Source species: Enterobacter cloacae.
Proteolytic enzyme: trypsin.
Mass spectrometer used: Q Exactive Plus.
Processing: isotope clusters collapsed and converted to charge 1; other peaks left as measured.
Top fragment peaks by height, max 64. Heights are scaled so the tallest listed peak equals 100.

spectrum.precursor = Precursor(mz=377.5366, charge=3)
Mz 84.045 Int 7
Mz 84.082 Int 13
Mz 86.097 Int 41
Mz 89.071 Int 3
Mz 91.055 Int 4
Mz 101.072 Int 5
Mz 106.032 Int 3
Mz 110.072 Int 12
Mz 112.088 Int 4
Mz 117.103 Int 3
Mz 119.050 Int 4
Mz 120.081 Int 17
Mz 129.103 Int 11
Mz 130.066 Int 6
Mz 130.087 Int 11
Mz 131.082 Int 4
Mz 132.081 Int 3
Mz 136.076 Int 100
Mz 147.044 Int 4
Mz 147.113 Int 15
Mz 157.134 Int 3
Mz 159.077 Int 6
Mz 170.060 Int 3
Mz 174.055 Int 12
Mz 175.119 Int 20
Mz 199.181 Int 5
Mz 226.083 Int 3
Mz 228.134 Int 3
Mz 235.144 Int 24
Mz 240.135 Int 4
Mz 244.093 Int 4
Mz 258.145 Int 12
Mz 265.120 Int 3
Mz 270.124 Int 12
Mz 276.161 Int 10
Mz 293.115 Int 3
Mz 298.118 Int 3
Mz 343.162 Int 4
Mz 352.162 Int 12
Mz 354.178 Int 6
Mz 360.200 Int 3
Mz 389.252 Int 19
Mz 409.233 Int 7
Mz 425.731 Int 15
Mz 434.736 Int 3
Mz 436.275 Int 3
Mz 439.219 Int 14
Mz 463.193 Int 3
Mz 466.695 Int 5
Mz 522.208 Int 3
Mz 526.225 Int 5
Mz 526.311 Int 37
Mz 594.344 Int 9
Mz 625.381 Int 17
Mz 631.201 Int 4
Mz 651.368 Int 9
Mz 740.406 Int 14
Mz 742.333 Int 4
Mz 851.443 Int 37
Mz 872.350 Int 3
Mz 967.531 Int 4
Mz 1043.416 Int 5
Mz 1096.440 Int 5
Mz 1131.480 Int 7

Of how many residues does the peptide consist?
It has 9 residues.

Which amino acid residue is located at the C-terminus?
Arginine, i.e. R.

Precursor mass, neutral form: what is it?
From (m/z − 1.00728) × 3 we get 1129.588 Da.

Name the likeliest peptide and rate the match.
YVQDVHLTR - 99%

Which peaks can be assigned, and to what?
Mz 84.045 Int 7 [Q-NH3 immonium]
Mz 84.082 Int 13 [unassigned]
Mz 86.097 Int 41 [L/I immonium]
Mz 89.071 Int 3 [unassigned]
Mz 91.055 Int 4 [unassigned]
Mz 101.072 Int 5 [Q immonium]
Mz 106.032 Int 3 [unassigned]
Mz 110.072 Int 12 [H immonium]
Mz 112.088 Int 4 [R-NH3 immonium]
Mz 117.103 Int 3 [unassigned]
Mz 119.050 Int 4 [unassigned]
Mz 120.081 Int 17 [unassigned]
Mz 129.103 Int 11 [unassigned]
Mz 130.066 Int 6 [unassigned]
Mz 130.087 Int 11 [unassigned]
Mz 131.082 Int 4 [unassigned]
Mz 132.081 Int 3 [unassigned]
Mz 136.076 Int 100 [Y immonium]
Mz 147.044 Int 4 [unassigned]
Mz 147.113 Int 15 [unassigned]
Mz 157.134 Int 3 [unassigned]
Mz 159.077 Int 6 [unassigned]
Mz 170.060 Int 3 [unassigned]
Mz 174.055 Int 12 [unassigned]
Mz 175.119 Int 20 [y1]
Mz 199.181 Int 5 [unassigned]
Mz 226.083 Int 3 [unassigned]
Mz 228.134 Int 3 [int VQ]
Mz 235.144 Int 24 [a2]
Mz 240.135 Int 4 [unassigned]
Mz 244.093 Int 4 [int QD]
Mz 258.145 Int 12 [unassigned]
Mz 265.120 Int 3 [unassigned]
Mz 270.124 Int 12 [unassigned]
Mz 276.161 Int 10 [unassigned]
Mz 293.115 Int 3 [unassigned]
Mz 298.118 Int 3 [unassigned]
Mz 343.162 Int 4 [int VQD]
Mz 352.162 Int 12 [int DVH]
Mz 354.178 Int 6 [unassigned]
Mz 360.200 Int 3 [unassigned]
Mz 389.252 Int 19 [y3]
Mz 409.233 Int 7 [unassigned]
Mz 425.731 Int 15 [y7-H2O++]
Mz 434.736 Int 3 [y7++]
Mz 436.275 Int 3 [unassigned]
Mz 439.219 Int 14 [unassigned]
Mz 463.193 Int 3 [unassigned]
Mz 466.695 Int 5 [unassigned]
Mz 522.208 Int 3 [unassigned]
Mz 526.225 Int 5 [unassigned]
Mz 526.311 Int 37 [y4]
Mz 594.344 Int 9 [unassigned]
Mz 625.381 Int 17 [y5]
Mz 631.201 Int 4 [unassigned]
Mz 651.368 Int 9 [unassigned]
Mz 740.406 Int 14 [y6]
Mz 742.333 Int 4 [unassigned]
Mz 851.443 Int 37 [y7-NH3]
Mz 872.350 Int 3 [unassigned]
Mz 967.531 Int 4 [y8]
Mz 1043.416 Int 5 [unassigned]
Mz 1096.440 Int 5 [unassigned]
Mz 1131.480 Int 7 [unassigned]

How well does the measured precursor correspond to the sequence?
Calculation gives m/z 377.5366, hence an error of 0.0 ppm.